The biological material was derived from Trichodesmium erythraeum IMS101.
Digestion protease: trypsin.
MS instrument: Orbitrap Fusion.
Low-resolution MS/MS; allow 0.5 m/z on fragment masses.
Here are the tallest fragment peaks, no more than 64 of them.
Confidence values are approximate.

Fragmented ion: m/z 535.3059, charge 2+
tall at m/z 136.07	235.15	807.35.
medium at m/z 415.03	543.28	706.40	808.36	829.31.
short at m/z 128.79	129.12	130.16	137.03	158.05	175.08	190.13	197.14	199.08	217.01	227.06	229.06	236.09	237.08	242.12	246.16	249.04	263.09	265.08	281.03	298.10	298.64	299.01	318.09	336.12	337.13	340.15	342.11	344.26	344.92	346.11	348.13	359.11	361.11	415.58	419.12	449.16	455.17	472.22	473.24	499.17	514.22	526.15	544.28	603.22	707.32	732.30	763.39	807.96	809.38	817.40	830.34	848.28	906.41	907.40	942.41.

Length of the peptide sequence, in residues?
It contains 9 residues.

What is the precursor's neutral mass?
Using (m/z − 1.00728) × 2, the mass is 1068.597 Da.

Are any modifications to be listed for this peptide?
Nope.

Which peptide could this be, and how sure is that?
YVTYALIAR
Confidence in the match: near certain
Other possibilities: none

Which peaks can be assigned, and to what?
158.05 (y1-NH3), 175.08 (y1), 229.06 (y2-NH3), 235.15 (a2), 237.08 (y4²⁺), 246.16 (y2), 263.09 (b2), 336.12 (a3), 342.11 (y3-NH3), 346.11 (b3-H2O), 359.11 (y3), 455.17 (y4-NH3), 472.22 (y4), 473.24 (y4 M+1), 499.17 (a4), 543.28 (y5), 544.28 (y5 M+1), 706.40 (y6), 707.32 (y6 M+1), 807.35 (y7), 906.41 (y8), 907.40 (y8 M+1)

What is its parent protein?
Phycobilisome protein (Tery_0997, Q117E9), residues 94 to 102.

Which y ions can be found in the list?
y1, y2, y3, y4, y5, y6, y7 and y8.

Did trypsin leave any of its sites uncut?
No missed cleavages.

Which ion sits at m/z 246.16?
Assignment for m/z 246.16: y2, i.e. the last 2 residues (AR), charge 1+.